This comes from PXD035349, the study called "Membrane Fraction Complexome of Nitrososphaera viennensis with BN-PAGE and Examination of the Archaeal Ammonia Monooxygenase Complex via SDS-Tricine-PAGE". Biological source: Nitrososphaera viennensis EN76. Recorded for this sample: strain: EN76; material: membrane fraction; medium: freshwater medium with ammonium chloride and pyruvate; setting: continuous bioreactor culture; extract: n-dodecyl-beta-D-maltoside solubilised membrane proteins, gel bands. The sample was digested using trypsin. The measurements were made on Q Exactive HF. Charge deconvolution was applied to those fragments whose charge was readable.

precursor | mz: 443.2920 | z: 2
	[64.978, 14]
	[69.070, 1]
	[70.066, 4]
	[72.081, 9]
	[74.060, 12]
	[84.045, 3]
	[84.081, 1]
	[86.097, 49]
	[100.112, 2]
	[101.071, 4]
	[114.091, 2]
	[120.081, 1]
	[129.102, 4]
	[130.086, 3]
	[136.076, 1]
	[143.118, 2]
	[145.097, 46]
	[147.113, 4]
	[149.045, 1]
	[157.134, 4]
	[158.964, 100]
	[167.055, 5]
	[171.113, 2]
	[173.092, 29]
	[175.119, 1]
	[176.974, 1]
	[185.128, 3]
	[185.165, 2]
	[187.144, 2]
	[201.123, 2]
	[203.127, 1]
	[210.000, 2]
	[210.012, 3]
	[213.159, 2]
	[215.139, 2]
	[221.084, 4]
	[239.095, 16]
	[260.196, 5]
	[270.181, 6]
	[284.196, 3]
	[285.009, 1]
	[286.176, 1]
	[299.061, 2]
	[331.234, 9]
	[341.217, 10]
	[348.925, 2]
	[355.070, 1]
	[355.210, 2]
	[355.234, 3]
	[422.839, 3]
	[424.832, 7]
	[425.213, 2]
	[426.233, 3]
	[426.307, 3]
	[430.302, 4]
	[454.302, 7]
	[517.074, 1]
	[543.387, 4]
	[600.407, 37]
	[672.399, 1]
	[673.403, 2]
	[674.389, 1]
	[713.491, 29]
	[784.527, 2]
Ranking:
1) TAIGLVALK (0.99)
Modified residues: none | Theoretical neutral mass: 884.5695 Da | Intensity explained: 57% | Bonds covered: 8 of 8 | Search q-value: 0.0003 | Protein match: Potassium-transporting ATPase ATP-binding subunit (kdpB, A0A060HPD2) | Organism: Nitrososphaera viennensis | Neutral mass: 884.569 Da
What each peak is:
147.113 y1
260.196 y2
331.234 y3
430.302 y4
543.387 y5
600.407 y6
713.491 y7
784.527 y8
173.092 b2
286.176 b3
129.102 y1-H2O
130.086 y1-NH3
74.060 a1
145.097 a2
143.118 int(IG-CO)
157.134 int(AI-CO)
171.113 int(IG)
185.128 int(AI)
185.165 int(LV-CO)
213.159 int(LV)
270.181 int(GLV)
284.196 int(IGL)
341.217 int(GLVA)
355.234 int(AIGL)
72.081 imm(V)
84.081 imm(K-NH3)
86.097 imm(L/I)